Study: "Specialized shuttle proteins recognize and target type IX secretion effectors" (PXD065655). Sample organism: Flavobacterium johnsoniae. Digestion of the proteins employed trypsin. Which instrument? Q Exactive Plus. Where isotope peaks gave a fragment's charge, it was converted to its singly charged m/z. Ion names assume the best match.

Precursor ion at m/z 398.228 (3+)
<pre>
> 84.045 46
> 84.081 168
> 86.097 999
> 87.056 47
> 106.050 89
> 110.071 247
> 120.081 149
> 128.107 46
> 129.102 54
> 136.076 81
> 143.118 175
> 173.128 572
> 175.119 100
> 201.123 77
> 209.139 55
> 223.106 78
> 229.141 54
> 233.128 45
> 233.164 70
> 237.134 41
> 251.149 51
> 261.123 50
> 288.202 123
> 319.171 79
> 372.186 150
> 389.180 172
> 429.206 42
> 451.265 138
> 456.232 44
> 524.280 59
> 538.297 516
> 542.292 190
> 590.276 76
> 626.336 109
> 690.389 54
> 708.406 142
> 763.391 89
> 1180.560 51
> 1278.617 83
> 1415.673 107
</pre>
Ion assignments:
y1 +R 175.12
y2 +L 288.20
y3 +Y 451.27
y4 +S 538.30
y6 +GL 708.41
b4 372.19
b6 +IG 542.29
y6-H2O 690.39
b6-H2O 524.28
int LS-CO 173.13
int LS 201.12
imm(K-NH3) 84.08
imm(L/I) 86.10
imm(Y) 136.08
Top hit: KGDAIGLSYLR, confident
Intensity explained: 61%
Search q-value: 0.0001
Protein: Glucosylceramidase (SAMN05444388_101367, A0A1M5GEC4)
Location: 99-109
Species: Flavobacterium johnsoniae